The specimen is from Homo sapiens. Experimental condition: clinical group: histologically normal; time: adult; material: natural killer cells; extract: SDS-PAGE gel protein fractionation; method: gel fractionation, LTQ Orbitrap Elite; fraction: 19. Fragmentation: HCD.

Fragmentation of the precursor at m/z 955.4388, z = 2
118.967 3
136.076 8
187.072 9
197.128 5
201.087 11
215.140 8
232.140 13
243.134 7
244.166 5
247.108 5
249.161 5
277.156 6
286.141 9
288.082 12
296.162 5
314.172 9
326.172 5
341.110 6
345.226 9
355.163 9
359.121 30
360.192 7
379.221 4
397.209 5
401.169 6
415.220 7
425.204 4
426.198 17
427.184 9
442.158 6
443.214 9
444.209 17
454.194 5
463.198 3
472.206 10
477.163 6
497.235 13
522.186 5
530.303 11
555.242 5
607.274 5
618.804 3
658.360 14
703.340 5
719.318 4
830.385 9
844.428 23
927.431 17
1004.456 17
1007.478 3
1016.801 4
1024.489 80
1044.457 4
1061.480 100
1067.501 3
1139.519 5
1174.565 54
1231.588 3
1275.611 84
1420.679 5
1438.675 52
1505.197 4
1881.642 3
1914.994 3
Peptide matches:
1) ADGDLYTLGC(+57.02)GEQGQLGR, very high
PTMs: carbamidomethylation on C10; Molecular formula: C78H124N24O30S; Theoretical neutral mass: 1908.8636 Da; Precursor error: -0.3 ppm; Share of listed intensity explained: 63%; Cleavages seen: 12 of 17
Peak annotations:
m/z 1061.480: y(10)
m/z 1275.611: y(12)
m/z 1174.565: y(11)
m/z 1438.675: y(13)
m/z 359.121: b(4)
m/z 844.428: y(8)
m/z 444.209: a(5)
m/z 1004.456: y(9)
m/z 658.360: y(6)
m/z 232.140: y(2)
m/z 288.082: int DGD
m/z 530.303: y(5)
m/z 472.206: b(5)
m/z 187.072: b(2)
m/z 286.141: int GDL
m/z 345.226: y(3)
m/z 136.076: imm. Y
m/z 215.140: int TL
m/z 401.169: int DGDL
m/z 277.156: int LY
m/z 341.110: b(4)-H2O
m/z 249.161: int LY-CO
m/z 197.128: int TL-H2O
m/z 1420.679: y(13)-H2O
m/z 454.194: b(5)-H2O
m/z 1044.457: y(10)-NH3